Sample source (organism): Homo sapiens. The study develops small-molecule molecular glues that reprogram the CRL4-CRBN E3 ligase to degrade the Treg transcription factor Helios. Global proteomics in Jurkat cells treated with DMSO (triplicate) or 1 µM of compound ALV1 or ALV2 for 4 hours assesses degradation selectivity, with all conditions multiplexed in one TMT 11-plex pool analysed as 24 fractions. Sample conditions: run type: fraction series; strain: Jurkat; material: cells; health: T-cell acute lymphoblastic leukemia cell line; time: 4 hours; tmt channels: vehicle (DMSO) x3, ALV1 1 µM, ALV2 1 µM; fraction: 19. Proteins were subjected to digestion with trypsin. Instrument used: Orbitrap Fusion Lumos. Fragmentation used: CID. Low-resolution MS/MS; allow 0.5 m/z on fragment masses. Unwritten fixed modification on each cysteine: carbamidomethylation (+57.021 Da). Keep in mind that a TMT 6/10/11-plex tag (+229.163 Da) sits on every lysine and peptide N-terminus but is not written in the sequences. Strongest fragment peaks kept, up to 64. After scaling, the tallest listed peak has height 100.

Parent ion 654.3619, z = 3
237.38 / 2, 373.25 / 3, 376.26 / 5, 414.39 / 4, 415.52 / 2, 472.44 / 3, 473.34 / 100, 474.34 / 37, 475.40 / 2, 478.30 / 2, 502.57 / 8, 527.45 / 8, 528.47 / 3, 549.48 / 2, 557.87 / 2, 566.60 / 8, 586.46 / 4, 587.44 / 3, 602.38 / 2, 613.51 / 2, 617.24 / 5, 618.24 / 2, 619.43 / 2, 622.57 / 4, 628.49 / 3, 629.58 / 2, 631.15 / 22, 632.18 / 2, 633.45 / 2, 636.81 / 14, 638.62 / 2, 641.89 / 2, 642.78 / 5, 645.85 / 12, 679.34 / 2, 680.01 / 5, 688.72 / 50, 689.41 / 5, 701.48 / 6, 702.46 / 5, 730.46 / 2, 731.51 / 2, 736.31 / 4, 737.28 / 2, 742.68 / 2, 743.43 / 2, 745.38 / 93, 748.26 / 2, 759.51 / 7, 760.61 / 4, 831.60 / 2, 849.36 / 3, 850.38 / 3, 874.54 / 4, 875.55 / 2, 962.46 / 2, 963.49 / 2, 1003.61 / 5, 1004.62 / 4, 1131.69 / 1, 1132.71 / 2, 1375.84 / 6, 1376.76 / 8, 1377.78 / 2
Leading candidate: AILTMDEQEDLPK [almost certain]
Mods: only the fixed ones; Formula: C80[13C]8H147N17[15N]2O28S; Precursor mass error: +2.3 ppm; From protein: Disheveled-associated activator of morphogenesis 1 (DAAM1, Q9Y4D1); Position in protein: 713-725; Species: Homo sapiens; Precursor neutral mass: 1960.064 Da
Assigned peaks: 376.26 (y1 +K); 473.34 (y2 +P); 586.46 (y3 +L); 701.48 (y4 +D); 414.39 (b2 +AI); 527.45 (b3 +L); 628.49 (b4 +T); 759.51 (b5 +M); 874.54 (b6 +D); 1003.61 (b7 +E); 1131.69 (b8 +Q); 631.15 (b9^2+ +E); 1375.84 (b10 +D); 688.72 (b10^2+); 679.34 (b10-H2O^2+); 474.34 (y2 M+1); 528.47 (b3 M+1); 760.61 (b5 M+1); 875.55 (b6 M+1)